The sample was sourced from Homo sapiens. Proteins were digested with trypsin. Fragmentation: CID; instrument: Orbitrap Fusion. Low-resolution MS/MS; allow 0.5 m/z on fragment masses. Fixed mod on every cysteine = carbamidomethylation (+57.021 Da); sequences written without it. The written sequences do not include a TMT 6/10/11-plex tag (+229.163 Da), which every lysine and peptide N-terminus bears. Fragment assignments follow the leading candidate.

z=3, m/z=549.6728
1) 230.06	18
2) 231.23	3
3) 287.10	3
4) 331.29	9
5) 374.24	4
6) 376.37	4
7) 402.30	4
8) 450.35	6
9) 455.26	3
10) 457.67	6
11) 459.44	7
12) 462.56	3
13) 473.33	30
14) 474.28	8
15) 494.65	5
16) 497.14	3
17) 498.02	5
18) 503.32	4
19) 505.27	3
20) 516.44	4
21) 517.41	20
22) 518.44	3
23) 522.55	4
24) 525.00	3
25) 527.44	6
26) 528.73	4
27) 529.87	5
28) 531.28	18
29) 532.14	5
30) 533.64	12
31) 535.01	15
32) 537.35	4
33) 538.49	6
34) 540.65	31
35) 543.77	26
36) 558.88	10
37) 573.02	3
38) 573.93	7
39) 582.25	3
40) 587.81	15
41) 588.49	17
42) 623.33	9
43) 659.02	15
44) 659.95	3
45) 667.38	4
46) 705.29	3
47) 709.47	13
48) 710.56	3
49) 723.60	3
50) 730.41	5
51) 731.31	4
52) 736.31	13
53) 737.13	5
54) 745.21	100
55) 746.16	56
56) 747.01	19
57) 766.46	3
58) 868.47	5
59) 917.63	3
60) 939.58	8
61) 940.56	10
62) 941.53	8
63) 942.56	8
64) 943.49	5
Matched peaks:
y1 376.37
y2 473.33
y4 917.63
y4²⁺ 459.44
y6²⁺ 558.88
y7²⁺ 623.33
y8²⁺ 659.02
b1 331.29
b2 402.30
b3 531.28
b5 730.41
b7²⁺ 587.81
a2 374.24
a3 503.32
p-H2O³⁺ 543.77
y2 13C 474.28
b3 13C 532.14
Top candidate: TAEQASKPK (prob. 99%)
Modified residues: only the fixed ones
Molecular formula: C64[13C]12H130N15[15N]3O21
Monoisotopic mass: 1645.9972 Da
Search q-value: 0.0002
Measured neutral mass: 1645.997 Da
Residues whose order the peaks leave open: Q4-A5, S6-K7